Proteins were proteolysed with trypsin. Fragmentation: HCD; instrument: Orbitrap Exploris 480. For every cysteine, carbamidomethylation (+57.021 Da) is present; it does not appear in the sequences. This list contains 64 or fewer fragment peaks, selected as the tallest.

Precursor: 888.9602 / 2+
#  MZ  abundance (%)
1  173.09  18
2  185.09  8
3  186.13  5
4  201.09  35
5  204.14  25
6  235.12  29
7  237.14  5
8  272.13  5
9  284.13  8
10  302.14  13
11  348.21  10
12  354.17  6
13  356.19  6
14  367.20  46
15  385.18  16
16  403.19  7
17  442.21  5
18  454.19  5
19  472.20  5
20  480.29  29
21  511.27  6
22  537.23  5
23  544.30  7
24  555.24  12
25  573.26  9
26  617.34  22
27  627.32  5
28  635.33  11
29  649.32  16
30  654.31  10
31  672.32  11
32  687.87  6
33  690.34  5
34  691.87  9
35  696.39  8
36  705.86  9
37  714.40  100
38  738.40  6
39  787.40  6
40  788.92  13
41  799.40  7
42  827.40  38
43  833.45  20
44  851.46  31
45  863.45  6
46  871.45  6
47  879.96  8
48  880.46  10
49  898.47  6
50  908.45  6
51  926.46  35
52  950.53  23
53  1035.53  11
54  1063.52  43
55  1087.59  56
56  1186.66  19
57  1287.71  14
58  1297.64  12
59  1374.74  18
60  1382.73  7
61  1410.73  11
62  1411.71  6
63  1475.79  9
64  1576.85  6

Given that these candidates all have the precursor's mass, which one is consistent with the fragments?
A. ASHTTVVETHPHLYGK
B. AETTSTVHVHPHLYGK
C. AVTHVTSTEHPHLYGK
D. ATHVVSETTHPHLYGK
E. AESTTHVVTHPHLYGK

Chosen: B (AETTSTVHVHPHLYGK). Per candidate, the matched b and y ions number 13 for A, 29 for B, 14 for C, 15 for D and 17 for E.

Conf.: confident, 99%
Peak assignments:
a2 173.09
y2-H2O 186.13
b2 201.09
y2 204.14
internal-HP 235.12
internal-VH 237.14
b3-H2O 284.13
b3 302.14
internal-PHL 348.21
y3 367.20
b4-H2O 385.18
b4 403.19
y4 480.29
y9++ 544.30
b6-H2O 573.26
y5 617.34
b12++ 649.32
b7-H2O 672.32
y12++ 687.87
b7 690.34
b13++ 705.86
y6 714.40
y13++ 738.40
b14++ 787.40
y14++ 788.92
a8 799.40
b8 827.40
y7 851.46
parent-H2O++ 879.96
parent-H2O++ 13C 880.46
a9 898.47
b9-H2O 908.45
b9 926.46
y8 950.53
a10 1035.53
b10 1063.52
y9 1087.59
y10 1186.66
y11 1287.71
b12 1297.64
y12 1374.74
a13 1382.73
b13 1410.73
y13 1475.79
y14 1576.85